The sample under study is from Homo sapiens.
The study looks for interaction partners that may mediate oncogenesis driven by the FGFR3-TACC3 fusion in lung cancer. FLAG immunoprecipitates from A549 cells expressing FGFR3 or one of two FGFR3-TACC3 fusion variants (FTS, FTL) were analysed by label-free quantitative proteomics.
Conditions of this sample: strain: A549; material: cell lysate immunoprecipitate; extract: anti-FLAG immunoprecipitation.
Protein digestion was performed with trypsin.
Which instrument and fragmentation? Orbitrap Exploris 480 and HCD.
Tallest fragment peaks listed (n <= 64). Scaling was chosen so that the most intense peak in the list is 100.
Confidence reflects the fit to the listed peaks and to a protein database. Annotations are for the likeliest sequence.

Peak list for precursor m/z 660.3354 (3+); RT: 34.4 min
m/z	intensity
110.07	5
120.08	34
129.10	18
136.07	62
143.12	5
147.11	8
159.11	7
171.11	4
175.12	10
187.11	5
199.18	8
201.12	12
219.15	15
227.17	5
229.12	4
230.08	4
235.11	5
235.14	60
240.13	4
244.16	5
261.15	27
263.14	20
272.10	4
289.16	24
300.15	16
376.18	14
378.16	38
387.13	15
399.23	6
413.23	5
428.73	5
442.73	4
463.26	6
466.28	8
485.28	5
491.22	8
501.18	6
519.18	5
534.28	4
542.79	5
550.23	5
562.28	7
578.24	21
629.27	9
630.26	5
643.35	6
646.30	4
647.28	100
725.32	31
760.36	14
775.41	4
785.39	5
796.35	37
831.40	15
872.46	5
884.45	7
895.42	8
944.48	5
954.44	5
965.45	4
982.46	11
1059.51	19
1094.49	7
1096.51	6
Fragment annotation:
175.12: y(1)
289.16: y(2)
491.22: y(4)
578.24: y(5)
725.32: y(6)
796.35: y(7)
895.42: y(8)
982.46: y(9)
785.39: b(7)
884.45: b(8)
442.73: b(8)^2
542.79: b(10)^2
534.28: b(10)-NH3^2
219.15: a(2)
110.07: H immonium
120.08: F immonium
What it could be:
* FVGHTKDVLSVAFSSDNR, 99%
Molecular formula: C87H135N25O28
Share of listed intensity explained: 27%
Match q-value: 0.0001
From protein: Small ribosomal subunit protein RACK1 (RACK1, P63244)
Residues: 101-118
Species: Homo sapiens
Stretches of unproven order: F1-D7, S15-D16